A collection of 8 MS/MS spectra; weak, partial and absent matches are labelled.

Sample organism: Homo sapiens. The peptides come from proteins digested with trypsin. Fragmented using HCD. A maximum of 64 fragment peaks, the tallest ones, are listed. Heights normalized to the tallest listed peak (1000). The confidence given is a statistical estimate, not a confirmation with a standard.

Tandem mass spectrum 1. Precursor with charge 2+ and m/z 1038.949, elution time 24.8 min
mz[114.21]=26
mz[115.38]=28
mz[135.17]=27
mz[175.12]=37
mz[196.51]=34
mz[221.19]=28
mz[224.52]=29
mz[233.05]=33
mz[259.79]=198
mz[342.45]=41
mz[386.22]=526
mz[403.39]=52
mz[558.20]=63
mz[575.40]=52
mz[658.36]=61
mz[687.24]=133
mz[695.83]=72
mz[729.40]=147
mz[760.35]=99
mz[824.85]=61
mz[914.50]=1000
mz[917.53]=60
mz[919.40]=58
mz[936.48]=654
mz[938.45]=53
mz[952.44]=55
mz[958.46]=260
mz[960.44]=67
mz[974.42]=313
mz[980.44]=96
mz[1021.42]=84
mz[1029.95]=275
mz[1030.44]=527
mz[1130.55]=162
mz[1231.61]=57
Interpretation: (-17.03)-QETSEEMEQSGEASGKPNR
Reliability: strong
Explained intensity: 45%
Bond coverage: 8 of 18
Neutral mass: 2075.883 Da
Peaks accounted for: 175.12 = y1, 386.22 = y3, 558.20 = b5, 658.36 = y6, 687.24 = b6, 695.83 = y13 2+, 729.40 = y7, 760.35 = y14 2+, 824.85 = y15 2+, 974.42 = y18-H2O 2+, 1029.95 = parent-H2O 2+, 1030.44 = parent-NH3 2+, 1130.55 = y11

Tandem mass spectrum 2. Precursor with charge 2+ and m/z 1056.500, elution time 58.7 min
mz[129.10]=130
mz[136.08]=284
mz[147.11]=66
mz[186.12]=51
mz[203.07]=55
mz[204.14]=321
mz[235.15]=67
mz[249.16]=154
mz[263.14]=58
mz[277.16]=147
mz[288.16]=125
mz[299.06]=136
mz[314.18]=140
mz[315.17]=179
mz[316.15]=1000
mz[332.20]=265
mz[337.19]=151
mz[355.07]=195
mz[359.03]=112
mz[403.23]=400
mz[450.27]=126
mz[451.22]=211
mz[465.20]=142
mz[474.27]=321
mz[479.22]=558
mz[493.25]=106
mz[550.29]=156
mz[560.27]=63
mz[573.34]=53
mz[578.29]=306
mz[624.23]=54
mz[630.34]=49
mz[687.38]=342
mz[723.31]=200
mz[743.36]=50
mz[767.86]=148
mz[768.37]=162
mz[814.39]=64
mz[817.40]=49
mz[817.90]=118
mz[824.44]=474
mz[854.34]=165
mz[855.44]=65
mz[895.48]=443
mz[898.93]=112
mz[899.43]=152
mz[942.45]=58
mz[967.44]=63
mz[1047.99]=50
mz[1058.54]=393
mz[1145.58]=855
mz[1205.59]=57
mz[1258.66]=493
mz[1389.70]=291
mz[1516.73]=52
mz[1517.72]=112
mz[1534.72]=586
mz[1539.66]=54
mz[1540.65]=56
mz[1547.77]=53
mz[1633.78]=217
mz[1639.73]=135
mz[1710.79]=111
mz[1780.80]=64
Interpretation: SDIYVC(+57.02)MISFAHN(+0.98)VAAQGK
Reliability: very strong
Explained intensity: 54%
Bond coverage: 10 of 18
Neutral mass: 2110.985 Da
Peaks accounted for: 129.10 = y1-H2O, 136.08 = imm. Y, 147.11 = y1, 186.12 = y2-H2O, 203.07 = b2, 204.14 = y2, 235.15 = int YV-CO, 249.16 = int IY-CO, 263.14 = int YV, 277.16 = int IY, 288.16 = a3, 314.18 = y3-H2O, 315.17 = y3-NH3, 316.15 = b3, 332.20 = y3, 403.23 = y4, 451.22 = a4, 474.27 = y5, 479.22 = b4, 550.29 = a5, 560.27 = b5-H2O, 573.34 = y6, 578.29 = b5, 767.86 = y14 2+, 768.37 = y14 2+ isotope, 817.40 = y15 2+, 898.93 = y16 2+, 899.43 = y16 2+ isotope, 1047.99 = parent-NH3 2+, 1534.72 = y14, 1539.66 = b13, 1633.78 = y15, 1780.80 = b16

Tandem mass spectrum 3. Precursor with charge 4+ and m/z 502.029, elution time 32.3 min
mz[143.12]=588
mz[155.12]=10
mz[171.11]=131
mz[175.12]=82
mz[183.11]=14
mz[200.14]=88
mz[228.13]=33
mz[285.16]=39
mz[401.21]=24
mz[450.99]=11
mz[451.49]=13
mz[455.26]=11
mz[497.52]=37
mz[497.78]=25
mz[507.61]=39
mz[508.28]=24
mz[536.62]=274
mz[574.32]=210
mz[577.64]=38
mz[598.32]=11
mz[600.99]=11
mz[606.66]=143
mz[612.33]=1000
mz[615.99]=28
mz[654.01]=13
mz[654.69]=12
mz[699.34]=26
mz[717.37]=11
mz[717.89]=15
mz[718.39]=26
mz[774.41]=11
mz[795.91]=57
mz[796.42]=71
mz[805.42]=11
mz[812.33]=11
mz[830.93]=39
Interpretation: GLNISAVRLPREPSNPER
Reliability: strong
Explained intensity: 85%
Bond coverage: 7 of 17
Neutral mass: 2004.087 Da
Peaks accounted for: 143.12 = a2, 171.11 = b2, 175.12 = y1, 200.14 = int LN-CO, 228.13 = int LN, 285.16 = b3, 401.21 = y3, 497.52 = parent-H2O 4+, 497.78 = parent-H2O 4+ isotope, 507.61 = y13 3+, 536.62 = y14 3+, 574.32 = y15 3+, 612.33 = y16 3+, 699.34 = y6, 795.91 = y14-NH3 2+, 796.42 = y14-NH3 2+ isotope

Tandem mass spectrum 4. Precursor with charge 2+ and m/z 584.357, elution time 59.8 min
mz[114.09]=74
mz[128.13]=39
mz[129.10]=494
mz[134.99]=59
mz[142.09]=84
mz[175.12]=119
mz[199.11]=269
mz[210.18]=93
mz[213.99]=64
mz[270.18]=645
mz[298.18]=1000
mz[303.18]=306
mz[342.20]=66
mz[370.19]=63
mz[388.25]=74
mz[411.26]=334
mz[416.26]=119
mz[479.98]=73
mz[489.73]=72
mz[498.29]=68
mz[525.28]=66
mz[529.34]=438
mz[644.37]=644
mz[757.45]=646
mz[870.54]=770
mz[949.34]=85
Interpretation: (+42.01)-VGVLLDILQR
Reliability: very strong
Explained intensity: 82%
Bond coverage: 9 of 9
Neutral mass: 1166.699 Da
Peaks accounted for: 114.09 = a1, 142.09 = b1, 175.12 = y1, 199.11 = b2, 270.18 = a3, 298.18 = b3, 303.18 = y2, 342.20 = int LLD, 411.26 = b4, 416.26 = y3, 529.34 = y4, 644.37 = y5, 757.45 = y6, 870.54 = y7

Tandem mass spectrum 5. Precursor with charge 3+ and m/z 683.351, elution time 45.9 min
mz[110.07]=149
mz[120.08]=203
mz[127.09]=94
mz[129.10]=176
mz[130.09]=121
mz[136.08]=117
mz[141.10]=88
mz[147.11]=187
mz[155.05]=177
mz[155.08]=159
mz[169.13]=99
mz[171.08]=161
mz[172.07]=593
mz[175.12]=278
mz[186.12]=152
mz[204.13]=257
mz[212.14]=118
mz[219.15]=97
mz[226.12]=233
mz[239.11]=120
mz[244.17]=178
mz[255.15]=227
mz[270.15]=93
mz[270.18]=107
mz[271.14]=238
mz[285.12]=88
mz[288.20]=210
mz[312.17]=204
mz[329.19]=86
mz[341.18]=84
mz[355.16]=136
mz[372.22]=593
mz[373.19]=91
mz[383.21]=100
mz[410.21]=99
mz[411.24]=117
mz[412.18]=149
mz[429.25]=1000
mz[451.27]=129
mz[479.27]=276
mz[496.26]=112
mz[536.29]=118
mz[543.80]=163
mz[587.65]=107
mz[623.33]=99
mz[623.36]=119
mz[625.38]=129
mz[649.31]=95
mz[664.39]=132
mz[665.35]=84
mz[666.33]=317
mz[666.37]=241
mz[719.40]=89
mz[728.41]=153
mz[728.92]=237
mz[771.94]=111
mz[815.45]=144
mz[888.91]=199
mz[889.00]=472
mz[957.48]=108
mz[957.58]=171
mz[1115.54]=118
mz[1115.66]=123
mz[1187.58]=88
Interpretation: GNVFSSPTAAGTPNKETAGLK selected as M+1
Reliability: weak
Close rivals: GNVFSSPTAAGTPN(+0.98)KETAGLK, very weak
Neutral mass: 2047.031 Da (M+1 peak)
Peaks accounted for (top candidate): 120.08 = imm. F, 129.10 = y1-H2O, 130.09 = y1-NH3, 147.11 = y1, 155.05 = b2-NH3, 172.07 = b2, 271.14 = b3, 479.27 = y9 2+

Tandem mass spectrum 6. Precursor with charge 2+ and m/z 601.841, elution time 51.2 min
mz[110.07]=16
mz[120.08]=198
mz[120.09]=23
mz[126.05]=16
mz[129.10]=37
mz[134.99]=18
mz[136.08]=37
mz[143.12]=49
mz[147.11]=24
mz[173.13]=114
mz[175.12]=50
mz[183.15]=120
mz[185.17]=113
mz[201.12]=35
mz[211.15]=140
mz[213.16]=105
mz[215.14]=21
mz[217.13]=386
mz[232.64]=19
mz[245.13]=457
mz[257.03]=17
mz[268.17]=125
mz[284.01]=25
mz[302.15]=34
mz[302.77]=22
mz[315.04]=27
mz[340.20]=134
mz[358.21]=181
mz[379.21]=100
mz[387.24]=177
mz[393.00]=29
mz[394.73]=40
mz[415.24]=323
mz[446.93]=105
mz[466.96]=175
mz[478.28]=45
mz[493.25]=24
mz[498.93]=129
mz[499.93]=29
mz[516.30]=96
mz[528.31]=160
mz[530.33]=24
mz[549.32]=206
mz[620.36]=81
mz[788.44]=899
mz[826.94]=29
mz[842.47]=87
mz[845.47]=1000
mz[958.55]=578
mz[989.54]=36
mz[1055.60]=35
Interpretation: FPLGPAAAVFGR
Reliability: very strong
Explained intensity: 78%
Bond coverage: 9 of 11
Neutral mass: 1201.667 Da
Peaks accounted for: 120.08 = imm. F, 175.12 = y1, 183.15 = int PL-CO, 211.15 = int PL, 217.13 = a2, 245.13 = b2, 268.17 = int PLG, 340.20 = b3-H2O, 358.21 = b3, 379.21 = y3, 387.24 = a4, 394.73 = y8 2+, 415.24 = b4, 478.28 = y4, 528.31 = y11 2+, 549.32 = y5, 620.36 = y6, 788.44 = y8, 845.47 = y9, 958.55 = y10, 1055.60 = y11

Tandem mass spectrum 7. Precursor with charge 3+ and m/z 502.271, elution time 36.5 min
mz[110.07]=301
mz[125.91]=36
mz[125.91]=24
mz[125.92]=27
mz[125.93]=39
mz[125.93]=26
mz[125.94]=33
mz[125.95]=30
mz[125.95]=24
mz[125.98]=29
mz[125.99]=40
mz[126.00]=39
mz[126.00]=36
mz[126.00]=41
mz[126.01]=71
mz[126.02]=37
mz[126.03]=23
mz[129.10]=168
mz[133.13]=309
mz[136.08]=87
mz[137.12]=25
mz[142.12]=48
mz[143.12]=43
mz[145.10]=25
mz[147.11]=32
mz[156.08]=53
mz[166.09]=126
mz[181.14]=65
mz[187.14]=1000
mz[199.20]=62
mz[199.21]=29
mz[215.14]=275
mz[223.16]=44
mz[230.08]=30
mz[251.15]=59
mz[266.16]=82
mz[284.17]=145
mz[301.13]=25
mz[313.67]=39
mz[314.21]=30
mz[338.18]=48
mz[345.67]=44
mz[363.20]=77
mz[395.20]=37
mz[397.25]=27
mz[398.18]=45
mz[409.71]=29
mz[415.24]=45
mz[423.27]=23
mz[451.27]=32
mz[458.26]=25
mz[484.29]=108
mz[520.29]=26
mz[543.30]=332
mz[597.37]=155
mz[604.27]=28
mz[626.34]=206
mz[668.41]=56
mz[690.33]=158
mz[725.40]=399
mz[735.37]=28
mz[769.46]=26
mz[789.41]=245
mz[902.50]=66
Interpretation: TLKDYN(+0.98)TALSLHK
Reliability: strong
Explained intensity: 44%
Bond coverage: 9 of 12
Neutral mass: 1503.791 Da
Peaks accounted for: 110.07 = imm. H, 129.10 = y1-H2O, 136.08 = imm. Y, 147.11 = y1, 187.14 = a2, 215.14 = b2, 266.16 = y2-H2O, 284.17 = y2, 314.21 = int LSL, 338.18 = int SLH, 397.25 = y3, 451.27 = int LSLH, 458.26 = b4, 484.29 = y4, 597.37 = y5, 668.41 = y6, 769.46 = y7

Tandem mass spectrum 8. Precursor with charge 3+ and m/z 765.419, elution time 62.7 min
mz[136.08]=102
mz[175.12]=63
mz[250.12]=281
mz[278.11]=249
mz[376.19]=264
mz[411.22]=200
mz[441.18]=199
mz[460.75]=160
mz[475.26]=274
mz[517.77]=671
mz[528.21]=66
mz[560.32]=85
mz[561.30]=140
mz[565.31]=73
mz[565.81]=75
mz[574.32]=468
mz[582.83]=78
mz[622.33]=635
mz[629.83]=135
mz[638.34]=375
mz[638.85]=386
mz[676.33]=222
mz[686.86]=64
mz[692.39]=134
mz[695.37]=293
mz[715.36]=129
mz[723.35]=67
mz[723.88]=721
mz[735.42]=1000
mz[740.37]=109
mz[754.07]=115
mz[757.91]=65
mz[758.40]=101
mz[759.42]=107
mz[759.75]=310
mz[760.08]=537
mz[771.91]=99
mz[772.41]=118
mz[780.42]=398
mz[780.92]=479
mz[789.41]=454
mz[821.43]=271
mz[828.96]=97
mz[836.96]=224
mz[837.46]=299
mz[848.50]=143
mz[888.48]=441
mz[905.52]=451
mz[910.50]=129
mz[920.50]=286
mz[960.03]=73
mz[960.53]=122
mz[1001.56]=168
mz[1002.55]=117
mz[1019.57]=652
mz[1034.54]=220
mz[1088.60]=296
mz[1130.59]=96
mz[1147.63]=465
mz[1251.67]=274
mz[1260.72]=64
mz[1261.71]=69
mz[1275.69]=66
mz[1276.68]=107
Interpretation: RHGDLLEVNLQNGILFVNSR
Reliability: very strong
Explained intensity: 77%
Bond coverage: 13 of 19
Neutral mass: 2293.235 Da
Peaks accounted for: 175.12 = y1, 376.19 = y3, 411.22 = b7 2+, 460.75 = b8 2+, 475.26 = y4, 517.77 = b9 2+, 565.31 = b10-H2O 2+, 565.81 = b10-NH3 2+, 574.32 = b10 2+, 622.33 = y5, 629.83 = b11-NH3 2+, 638.34 = b11 2+, 638.85 = b11 2+ isotope, 686.86 = b12-NH3 2+, 692.39 = b6, 695.37 = b12 2+, 715.36 = b13-NH3 2+, 723.88 = b13 2+, 735.42 = y6, 759.42 = parent-H2O 3+, 759.75 = parent-NH3 3+, 760.08 = parent-NH3 3+ isotope, 771.91 = b14-NH3 2+, 772.41 = b14-NH3 2+ isotope, 780.42 = b14 2+, 780.92 = b14 2+ isotope, 821.43 = b7, 836.96 = b15 2+, 837.46 = b15 2+ isotope, 848.50 = y7, 905.52 = y8, 910.50 = b16 2+, 920.50 = b8, 960.03 = b17 2+, 960.53 = b17 2+ isotope, 1001.56 = y9-H2O, 1019.57 = y9, 1034.54 = b9, 1130.59 = b10-NH3, 1147.63 = b10, 1260.72 = y11, 1261.71 = y11 isotope, 1275.69 = b11
Apparently also in the isolation window: NYYSLVLDSALDR (2+, m/z 764.89): 278.11 = b2, 441.18 = b3, 528.21 = b4, 561.30 = y5, 676.33 = y6, 789.41 = y7, 888.48 = y8, 1088.60 = y10, 1251.67 = y11